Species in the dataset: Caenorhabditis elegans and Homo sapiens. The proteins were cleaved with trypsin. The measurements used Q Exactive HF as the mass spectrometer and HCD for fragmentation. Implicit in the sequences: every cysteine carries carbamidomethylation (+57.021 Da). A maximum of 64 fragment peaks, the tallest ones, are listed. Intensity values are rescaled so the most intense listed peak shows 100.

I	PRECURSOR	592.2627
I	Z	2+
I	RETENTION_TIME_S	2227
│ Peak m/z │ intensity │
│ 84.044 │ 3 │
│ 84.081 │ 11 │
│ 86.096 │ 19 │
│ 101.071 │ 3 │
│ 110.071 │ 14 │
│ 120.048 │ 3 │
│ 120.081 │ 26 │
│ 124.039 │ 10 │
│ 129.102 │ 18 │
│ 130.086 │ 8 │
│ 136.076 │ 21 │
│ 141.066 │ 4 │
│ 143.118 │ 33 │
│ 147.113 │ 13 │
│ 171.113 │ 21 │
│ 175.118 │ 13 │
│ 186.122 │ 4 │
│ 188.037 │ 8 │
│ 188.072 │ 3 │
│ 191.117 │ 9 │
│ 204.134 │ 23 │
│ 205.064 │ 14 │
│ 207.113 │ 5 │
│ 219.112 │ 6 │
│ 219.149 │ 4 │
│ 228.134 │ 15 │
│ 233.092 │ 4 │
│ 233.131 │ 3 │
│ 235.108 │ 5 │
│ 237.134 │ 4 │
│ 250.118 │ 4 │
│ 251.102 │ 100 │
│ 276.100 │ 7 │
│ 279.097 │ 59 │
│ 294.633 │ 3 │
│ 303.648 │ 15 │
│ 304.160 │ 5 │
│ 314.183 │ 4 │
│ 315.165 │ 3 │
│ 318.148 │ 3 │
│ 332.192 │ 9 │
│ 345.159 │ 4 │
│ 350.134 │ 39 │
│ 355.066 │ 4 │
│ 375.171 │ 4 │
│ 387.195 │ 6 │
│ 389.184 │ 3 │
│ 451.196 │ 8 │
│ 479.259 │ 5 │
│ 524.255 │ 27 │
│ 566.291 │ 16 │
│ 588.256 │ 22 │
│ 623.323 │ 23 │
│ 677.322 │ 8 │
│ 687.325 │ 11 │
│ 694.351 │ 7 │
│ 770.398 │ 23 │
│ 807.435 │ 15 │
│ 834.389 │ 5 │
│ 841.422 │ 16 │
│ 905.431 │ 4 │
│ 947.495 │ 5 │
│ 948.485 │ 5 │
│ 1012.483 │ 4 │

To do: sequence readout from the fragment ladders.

The precursor m/z of 592.2627 at charge 2+ translates to a neutral mass of 1182.511 Da.

We read the y series from the C-terminus, starting from water plus a proton (19.018):
y1 175.118: +156.100 = R
y2 304.160: +129.042 = E
y3 451.196: +147.036 = M(+15.99)
y4 588.256: +137.060 = H
y5 687.325: +99.069 = V
y6 834.389: +147.064 = F
y7 905.431: +71.042 = A
Interval from the last y ion to the full peptide (MH+): 278.09 = tentatively D + Y, or M + M(+15.99), order unknown

The b series goes from the N-terminus, and its starting value is a proton (1.007):
b2 279.097: +278.090 = tentatively D + Y, or F + M, or M + M(+15.99), order unknown
b3 350.134: +71.037 = A

That gives [gap 278.090]AFVHM[Oxidation]ER; these steps do not settle the rest.

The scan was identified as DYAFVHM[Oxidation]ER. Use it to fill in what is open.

The gap of 278.090 is DY, calculated 278.090.
Total: 1182.513 Da calculated, 1182.511 Da from the precursor.

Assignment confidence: very high, 99%
Ions assigned:
251.102: a2
279.097: b2
350.134: b3
524.255: y4-CH4SO
120.081: immonium F
623.323: y5-CH4SO
770.398: y6-CH4SO
588.256: y4
136.076: immonium Y
110.071: immonium H
175.118: y1
687.325: y5
191.117: internal AF-CO
451.196: y3
387.195: y3-CH4SO
219.112: internal AF
304.160: y2
834.389: y6
235.108: internal YA
207.113: internal YA-CO
905.431: y7
237.134: internal VH
294.633: y4^2
84.044: immonium E-H2O
Apparently also in the isolation window: VAGM[Oxidation]LQSFQGK (2+), giving y1 147.113, b2 171.113, y2 204.134, b3 228.134, y3 332.192, b4 375.171, y4 479.259, y5 566.291, y6 694.351, y7 807.435